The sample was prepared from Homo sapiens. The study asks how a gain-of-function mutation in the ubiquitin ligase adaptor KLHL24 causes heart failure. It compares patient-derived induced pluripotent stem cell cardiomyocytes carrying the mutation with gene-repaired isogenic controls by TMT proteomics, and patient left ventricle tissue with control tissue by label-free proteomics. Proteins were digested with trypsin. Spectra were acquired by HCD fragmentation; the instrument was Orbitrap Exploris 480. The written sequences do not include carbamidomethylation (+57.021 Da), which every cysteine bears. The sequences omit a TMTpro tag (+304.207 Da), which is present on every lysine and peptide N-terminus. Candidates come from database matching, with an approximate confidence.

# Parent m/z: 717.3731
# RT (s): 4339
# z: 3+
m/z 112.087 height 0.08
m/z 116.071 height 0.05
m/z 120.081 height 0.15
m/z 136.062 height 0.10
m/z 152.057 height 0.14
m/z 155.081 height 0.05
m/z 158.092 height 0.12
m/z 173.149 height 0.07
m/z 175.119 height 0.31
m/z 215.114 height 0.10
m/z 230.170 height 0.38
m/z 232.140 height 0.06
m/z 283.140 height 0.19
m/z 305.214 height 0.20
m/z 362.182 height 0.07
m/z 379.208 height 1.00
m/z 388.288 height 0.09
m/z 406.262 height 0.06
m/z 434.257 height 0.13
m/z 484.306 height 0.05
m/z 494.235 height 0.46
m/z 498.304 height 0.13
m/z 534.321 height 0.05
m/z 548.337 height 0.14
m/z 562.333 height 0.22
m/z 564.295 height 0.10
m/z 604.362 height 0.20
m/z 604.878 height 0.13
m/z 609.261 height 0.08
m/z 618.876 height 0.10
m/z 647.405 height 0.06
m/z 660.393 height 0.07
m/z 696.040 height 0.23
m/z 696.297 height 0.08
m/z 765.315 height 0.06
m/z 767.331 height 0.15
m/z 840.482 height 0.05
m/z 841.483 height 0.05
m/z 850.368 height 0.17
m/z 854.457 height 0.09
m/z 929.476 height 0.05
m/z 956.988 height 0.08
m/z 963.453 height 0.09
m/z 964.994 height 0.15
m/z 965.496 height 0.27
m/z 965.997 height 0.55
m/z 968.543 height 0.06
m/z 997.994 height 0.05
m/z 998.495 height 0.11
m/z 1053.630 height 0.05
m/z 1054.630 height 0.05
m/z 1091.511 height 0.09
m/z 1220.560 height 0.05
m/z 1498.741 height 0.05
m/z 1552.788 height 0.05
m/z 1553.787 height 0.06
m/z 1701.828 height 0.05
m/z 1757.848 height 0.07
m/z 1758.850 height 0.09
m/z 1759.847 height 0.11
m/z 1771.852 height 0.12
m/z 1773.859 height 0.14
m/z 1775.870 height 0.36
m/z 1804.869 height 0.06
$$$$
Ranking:
* EKEQLM[Oxidation]ASDDFGR - 0.99
PTMs: oxidation on M6 | Precursor error: +0.2 ppm | Backbone bonds with an ion: 11 of 12 | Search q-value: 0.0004 | From protein: Spectrin alpha chain, non-erythrocytic 1 (SPTAN1, Q13813) | Residues: 273-285 | Residues whose order the peaks leave open: K2-E3
Interpreted peaks: y1 = 175.119 | y2 = 232.140 | y3 = 379.208 | y4 = 494.235 | y5 = 609.261 | y6 = 696.297 | y7 = 767.331 | b1 = 434.257 | b3^2+ = 498.304 | b4^2+ = 562.333 | b5^2+ = 618.876 | y1-NH3 = 158.092 | y2-NH3 = 215.114 | y3-NH3 = 362.182 | y8-CH4SO = 850.368 | y9-CH4SO = 963.453 | y10-CH4SO = 1091.511 | y11-CH4SO = 1220.560 | a1 = 406.262 | precursor-CH4SO^3+ = 696.040 | Imm-R-NH3 = 112.087 | Imm-F = 120.081 | cleaved tag = 305.214